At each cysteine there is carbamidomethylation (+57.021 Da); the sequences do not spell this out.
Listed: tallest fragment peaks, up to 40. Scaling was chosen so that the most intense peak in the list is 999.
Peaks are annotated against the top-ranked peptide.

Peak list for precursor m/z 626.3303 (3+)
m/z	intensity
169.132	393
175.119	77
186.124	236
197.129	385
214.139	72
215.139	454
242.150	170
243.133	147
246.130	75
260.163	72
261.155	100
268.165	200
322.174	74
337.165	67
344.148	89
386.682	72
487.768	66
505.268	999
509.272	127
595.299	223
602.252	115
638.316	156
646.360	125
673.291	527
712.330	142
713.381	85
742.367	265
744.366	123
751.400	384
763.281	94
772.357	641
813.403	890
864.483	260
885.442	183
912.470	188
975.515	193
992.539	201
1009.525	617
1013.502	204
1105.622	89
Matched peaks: y2 = 261.155, y4 = 509.272, y5 = 638.316, y6 = 751.400, y7 = 864.483, y8 = 992.539, y9 = 1105.622, b6 = 602.252, b7 = 673.291, b8 = 772.357, b8++ = 386.682, b9 = 885.442, b10 = 1013.502, y8-NH3 = 975.515, y8-H2O++ = 487.768, a8 = 744.366, int. AAV = 242.150
Call: RGSDDAAVLQILETFNK
Match confidence: very strong, 99%
Modifications: none; Formula: C81H133N23O28; Theoretical neutral mass: 1875.9690 Da; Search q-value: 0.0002; From protein: STEEP1 domain-containing protein (TGME49_269410, S8EY60); Neutral mass: 1875.969 Da

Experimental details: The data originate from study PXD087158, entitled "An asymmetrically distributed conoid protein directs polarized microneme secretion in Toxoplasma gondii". The sample was obtained from Toxoplasma gondii ME49. Proximity-labelling proteomics in Toxoplasma gondii to map protein neighbourhoods of the inner conoid. CF5-TurboID samples were compared with cytosolic TurboID controls, and N- and C-terminal ICAT TurboID fusions were compared with matching controls, with two to three biological replicates each. Recorded for this sample: extract: streptavidin enrichment of biotinylated proteins, in-gel tryptic digest. The enzyme used for digestion was trypsin.